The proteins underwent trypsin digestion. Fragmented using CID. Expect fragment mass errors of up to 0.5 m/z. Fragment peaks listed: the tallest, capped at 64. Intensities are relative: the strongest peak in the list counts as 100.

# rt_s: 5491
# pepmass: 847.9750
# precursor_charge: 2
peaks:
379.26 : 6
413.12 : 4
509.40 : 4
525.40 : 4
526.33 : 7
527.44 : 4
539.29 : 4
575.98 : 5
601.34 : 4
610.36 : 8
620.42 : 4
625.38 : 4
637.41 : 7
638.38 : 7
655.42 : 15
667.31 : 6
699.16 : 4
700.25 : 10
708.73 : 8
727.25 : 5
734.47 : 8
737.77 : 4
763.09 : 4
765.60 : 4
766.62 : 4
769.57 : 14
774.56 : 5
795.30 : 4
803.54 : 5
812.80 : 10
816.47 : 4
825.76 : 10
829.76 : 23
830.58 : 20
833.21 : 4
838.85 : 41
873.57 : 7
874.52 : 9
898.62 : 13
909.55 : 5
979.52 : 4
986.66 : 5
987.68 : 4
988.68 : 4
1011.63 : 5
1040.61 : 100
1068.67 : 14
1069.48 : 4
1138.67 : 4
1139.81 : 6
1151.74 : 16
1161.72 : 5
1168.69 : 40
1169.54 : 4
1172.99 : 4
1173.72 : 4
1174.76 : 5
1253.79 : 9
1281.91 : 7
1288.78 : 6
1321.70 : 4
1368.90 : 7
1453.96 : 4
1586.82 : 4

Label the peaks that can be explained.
{"y5": 601.34, "y6 +V": 700.25, "y7 +E": 829.76, "y9 +PN": 1040.61, "y10 +Q": 1168.69, "y11 +I": 1281.91, "y12 +S": 1368.90, "b6": 655.42, "b12": 1321.70, "y10-NH3": 1151.74, "b5-H2O": 509.40, "b6-H2O": 637.41, "b6-NH3": 638.38, "prec-H2O^2": 838.85, "y10+i": 1169.54}

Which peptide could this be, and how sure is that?
LNVSIQPNEVNLQVK (prob. 99%)